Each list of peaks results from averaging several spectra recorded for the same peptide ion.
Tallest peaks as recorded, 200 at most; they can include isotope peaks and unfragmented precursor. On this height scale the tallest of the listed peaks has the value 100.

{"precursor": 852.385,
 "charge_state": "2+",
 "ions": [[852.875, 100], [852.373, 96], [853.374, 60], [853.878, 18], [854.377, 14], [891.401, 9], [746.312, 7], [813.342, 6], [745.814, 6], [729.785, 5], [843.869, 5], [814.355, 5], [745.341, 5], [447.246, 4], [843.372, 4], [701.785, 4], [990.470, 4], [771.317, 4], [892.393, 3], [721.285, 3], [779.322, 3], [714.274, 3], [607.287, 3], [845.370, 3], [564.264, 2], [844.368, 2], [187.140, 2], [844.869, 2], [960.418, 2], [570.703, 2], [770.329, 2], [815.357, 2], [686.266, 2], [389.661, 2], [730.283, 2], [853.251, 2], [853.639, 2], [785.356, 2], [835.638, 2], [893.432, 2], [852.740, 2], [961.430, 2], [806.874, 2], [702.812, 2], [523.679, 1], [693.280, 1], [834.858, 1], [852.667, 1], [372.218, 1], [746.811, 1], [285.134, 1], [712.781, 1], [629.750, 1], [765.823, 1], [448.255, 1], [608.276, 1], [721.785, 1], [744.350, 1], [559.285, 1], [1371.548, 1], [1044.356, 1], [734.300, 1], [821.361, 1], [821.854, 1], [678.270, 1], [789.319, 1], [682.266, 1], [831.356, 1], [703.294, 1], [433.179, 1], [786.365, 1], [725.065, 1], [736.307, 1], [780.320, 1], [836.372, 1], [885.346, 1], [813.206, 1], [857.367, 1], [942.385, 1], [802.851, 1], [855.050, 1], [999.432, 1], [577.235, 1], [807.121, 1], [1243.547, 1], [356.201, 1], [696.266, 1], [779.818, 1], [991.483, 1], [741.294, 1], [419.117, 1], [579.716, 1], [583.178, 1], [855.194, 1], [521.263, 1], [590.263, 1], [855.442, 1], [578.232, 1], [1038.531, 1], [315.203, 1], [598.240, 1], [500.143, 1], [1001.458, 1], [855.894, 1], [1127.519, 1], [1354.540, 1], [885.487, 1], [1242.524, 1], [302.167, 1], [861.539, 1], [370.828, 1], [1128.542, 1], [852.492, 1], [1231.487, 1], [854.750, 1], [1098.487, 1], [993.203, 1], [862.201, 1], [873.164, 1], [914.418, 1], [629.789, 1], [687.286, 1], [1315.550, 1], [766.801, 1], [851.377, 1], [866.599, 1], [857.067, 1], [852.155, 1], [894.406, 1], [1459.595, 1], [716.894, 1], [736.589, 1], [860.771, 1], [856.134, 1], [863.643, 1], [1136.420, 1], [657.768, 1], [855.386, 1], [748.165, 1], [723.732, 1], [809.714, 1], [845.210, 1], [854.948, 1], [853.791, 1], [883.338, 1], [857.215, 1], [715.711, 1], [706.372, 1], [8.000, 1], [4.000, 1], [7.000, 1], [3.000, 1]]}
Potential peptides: {"TLSC(cam)DHVFHC(cam)GGSVK": "99%"}
Backbone bonds with an ion: 13 of 14 | Order not shown by the fragments: T1-L2
Matched peaks: 187.14 = a2, 285.13 = internal-FH, 302.17 = b3, 315.20 = y3-18, 372.22 = y4-18, 447.25 = y5, 448.26 = y5 13C, 500.14 = internal-SC(cam)DH, 564.26 = y10^2, 577.24 = b5, 590.26 = y6-17, 607.29 = y6, 657.77 = b11^2, 686.27 = b12^2, 693.28 = y12-17^2, 696.27 = b6-18, 701.79 = y12^2, 714.27 = b6, 729.79 = b13^2, 730.28 = b13^2 13C, 736.31 = y13-18^2, 744.35 = y7, 745.34 = y13^2, 770.33 = b14-18^2, 779.32 = b14^2, 779.82 = b14^2 13C, 780.32 = b14^2 13C2, 785.36 = a7, 786.37 = a7 13C, 813.34 = b7, 814.36 = b7 13C, 815.36 = b7 13C2, 843.37 = precursor-18^2, 843.87 = precursor-17^2, 844.37 = precursor-17^2 13C, 844.87 = precursor-17^2 13C2, 845.37 = precursor-17^2 13C3, 852.37 = precursor^2, 891.40 = y8, 892.39 = y8 13C, 942.39 = b8-18, 960.42 = b8, 961.43 = b8 13C, 990.47 = y9, 991.48 = y9 13C, 1127.52 = y10, 1242.52 = y11, 1243.55 = y11 13C, 1371.55 = b12

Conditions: Species sampled: Zea mays. Fragmentation | CID.